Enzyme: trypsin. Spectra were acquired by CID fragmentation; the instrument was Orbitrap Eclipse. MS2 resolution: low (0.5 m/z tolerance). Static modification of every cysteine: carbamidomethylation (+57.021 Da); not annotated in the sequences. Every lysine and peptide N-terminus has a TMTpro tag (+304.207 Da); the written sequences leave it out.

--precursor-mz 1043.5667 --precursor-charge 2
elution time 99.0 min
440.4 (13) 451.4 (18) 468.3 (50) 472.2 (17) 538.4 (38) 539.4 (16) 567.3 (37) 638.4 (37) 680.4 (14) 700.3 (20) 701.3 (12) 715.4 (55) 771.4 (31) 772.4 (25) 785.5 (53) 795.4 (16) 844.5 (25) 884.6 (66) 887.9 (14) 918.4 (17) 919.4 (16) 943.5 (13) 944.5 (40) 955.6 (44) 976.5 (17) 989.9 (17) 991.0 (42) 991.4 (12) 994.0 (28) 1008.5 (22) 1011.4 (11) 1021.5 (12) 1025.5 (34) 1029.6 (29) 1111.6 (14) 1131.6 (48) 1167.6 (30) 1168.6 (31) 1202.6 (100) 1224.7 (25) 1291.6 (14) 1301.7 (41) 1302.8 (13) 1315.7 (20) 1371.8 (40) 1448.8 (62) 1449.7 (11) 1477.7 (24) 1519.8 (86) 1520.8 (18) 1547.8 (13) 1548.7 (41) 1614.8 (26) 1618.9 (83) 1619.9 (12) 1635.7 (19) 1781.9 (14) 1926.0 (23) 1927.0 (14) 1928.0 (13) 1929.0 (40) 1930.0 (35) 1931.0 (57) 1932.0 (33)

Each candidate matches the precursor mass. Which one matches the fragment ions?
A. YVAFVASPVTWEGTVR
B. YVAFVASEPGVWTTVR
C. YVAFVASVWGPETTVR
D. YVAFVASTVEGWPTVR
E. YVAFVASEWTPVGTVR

D: YVAFVASTVEGWPTVR. b and y ion matches: 12 for A, 12 for B, 12 for C, 18 for D and 12 for E.

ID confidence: 0.99
Peak annotations: 440.4 [a1], 468.3 [b1], 472.2 [y4 or y8^2], 567.3 [b2], 638.4 [b3], 715.4 [y6], 785.5 [b4], 844.5 [y7], 884.6 [b5], 943.5 [y8], 955.6 [b6], 1131.6 [y10], 1202.6 [y11], 1224.7 [b9-H2O], 1301.7 [y12], 1302.8 [y12 iso1], 1371.8 [b10], 1448.8 [y13], 1449.7 [y13 iso1], 1519.8 [y14], 1520.8 [y14 iso1], 1614.8 [b12], 1618.9 [y15], 1619.9 [y15 iso1]